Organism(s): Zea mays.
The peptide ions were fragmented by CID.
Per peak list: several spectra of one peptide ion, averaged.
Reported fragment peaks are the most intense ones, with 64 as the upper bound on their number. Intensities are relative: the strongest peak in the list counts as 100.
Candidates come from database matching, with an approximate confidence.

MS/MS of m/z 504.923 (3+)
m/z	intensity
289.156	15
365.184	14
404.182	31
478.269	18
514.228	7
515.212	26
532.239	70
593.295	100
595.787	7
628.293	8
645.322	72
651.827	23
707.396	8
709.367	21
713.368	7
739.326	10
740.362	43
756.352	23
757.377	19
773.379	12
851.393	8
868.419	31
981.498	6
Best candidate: HLNLDFQLQDGGR
P(correct): 99%
Other contenders: none close
Elemental formula: C65H101N21O21
Intensity explained: 83%
Annotated peaks:
289.156	15	y3
365.184	14	b3
404.182	31	y4
478.269	18	b4
514.228	7	y5-18
515.212	26	y5-17
532.239	70	y5
593.295	100	b5
595.787	7	unassigned
628.293	8	y6-17
645.322	72	y6
651.827	23	unassigned
707.396	8	unassigned
709.367	21	unassigned
713.368	7	unassigned
739.326	10	unassigned
740.362	43	b6
756.352	23	y7-17
757.377	19	unassigned
773.379	12	y7
851.393	8	b7-17
868.419	31	b7
981.498	6	b8